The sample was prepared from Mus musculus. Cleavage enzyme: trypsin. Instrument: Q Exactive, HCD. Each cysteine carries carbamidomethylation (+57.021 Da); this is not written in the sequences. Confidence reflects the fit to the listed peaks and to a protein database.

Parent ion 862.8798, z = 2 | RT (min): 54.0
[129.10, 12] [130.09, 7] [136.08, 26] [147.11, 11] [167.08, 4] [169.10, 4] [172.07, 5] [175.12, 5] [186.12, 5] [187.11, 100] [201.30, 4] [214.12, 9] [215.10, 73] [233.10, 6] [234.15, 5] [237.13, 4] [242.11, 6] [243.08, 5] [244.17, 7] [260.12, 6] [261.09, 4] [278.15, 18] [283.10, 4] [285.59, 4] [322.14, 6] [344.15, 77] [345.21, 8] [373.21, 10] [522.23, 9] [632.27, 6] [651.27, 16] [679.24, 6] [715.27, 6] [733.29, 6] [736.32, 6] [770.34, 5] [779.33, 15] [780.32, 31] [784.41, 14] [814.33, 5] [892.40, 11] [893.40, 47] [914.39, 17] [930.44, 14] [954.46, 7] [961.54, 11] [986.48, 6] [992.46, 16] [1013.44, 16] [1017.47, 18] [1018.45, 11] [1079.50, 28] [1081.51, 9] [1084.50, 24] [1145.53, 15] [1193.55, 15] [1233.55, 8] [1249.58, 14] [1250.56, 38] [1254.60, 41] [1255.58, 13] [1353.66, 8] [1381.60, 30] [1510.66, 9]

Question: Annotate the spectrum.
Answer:
y1 +K: 147.11
y2 +M: 278.15
y4 +N(deam)E: 522.23
y5 +E: 651.27
y6 +E: 780.32
y7 +I: 893.40
y8 +V: 992.46
y9 +S: 1079.50
y10 +N: 1193.55
y11 +G: 1250.56
y12 +M: 1381.60
y13 +E: 1510.66
b2 +DV: 215.10
b3 +E: 344.15
b7: 733.29
y1-H2O: 129.10
y1-NH3: 130.09
y11-NH3: 1233.55
b7-H2O: 715.27
b8-H2O: 814.33
a2: 187.11
int(GN): 172.07
int(EM-CO): 233.10
int(EM-H2O): 243.08
int(EM): 261.09

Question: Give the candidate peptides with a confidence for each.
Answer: DVEMGNSVIEEN(deam)EMK (95%)

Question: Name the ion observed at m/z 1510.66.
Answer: That peak, m/z 1510.66, is y13: the last 13 residues (EMGNSVIEENEMK), charge 1+.

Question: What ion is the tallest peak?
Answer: At m/z 187.11: a2, corresponding to the first 2 residues (DV), charge 1+, minus CO.